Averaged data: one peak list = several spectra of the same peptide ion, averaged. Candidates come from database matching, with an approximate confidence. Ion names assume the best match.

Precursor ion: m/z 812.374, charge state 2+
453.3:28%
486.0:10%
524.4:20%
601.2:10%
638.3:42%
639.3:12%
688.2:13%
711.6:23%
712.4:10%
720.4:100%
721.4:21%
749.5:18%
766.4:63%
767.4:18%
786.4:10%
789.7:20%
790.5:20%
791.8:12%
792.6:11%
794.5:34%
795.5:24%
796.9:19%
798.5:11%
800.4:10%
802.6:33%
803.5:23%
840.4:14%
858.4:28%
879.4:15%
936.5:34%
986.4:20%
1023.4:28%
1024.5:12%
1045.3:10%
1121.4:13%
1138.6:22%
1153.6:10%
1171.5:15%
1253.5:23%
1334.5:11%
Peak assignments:
- y12 2+, 720.4
- y6, 766.4
- y5, 638.3
- y8, 936.5
- y3, 453.3
- y9, 1023.4
- b8, 858.4
- y11, 1253.5
- y10, 1138.6
- b9, 986.4
- y4, 524.4
- y6 isotope, 767.4
- y7, 879.4
- b11, 1171.5
- b8-H2O, 840.4
- b6, 688.2
- y9 isotope, 1024.5
- y5 isotope, 639.3
- b12, 1334.5
- b11-H2O, 1153.6
- b5, 601.2
Putative peptide: ALWDDSGIQNAYDR
Conf.: high, 99%
Not ruled out: none close
Chemical formula: C70H102N20O25; Calculated mass: 1622.7325 Da; Explained intensity: 62%; Backbone bonds with an ion: 11 of 13; Protein match: Guanine nucleotide-binding protein subunit alpha-13 (Gna13, Q6Q7Y5); Organism: Rattus norvegicus

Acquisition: Sample from Rattus norvegicus. Fragmented using CID. Fragment m/z values are accurate only to about 0.5.